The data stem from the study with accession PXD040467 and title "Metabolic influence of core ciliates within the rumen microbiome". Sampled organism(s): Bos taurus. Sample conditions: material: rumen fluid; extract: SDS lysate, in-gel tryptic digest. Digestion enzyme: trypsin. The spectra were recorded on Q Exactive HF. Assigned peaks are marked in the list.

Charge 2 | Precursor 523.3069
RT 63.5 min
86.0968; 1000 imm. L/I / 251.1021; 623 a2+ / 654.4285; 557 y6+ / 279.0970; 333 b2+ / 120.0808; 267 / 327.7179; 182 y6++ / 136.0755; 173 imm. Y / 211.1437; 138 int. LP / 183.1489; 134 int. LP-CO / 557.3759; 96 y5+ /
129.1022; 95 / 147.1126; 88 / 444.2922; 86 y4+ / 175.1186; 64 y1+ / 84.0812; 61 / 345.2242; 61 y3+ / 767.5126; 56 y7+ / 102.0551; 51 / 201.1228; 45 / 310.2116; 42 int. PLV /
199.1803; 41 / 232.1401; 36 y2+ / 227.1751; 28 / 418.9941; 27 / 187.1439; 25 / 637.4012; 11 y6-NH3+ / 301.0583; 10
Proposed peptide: DYLPLVLGR [99%]
Modified residues: none
Chemical formula: C49H80N12O13
Theoretical neutral mass: 1044.5968 Da
Bonds covered: 7 of 8
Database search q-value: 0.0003
Source protein: Myeloperoxidase (MPO, A6QPT4)
Protein positions: 435-443
Organism: Bos taurus
Observed mass: 1044.599 Da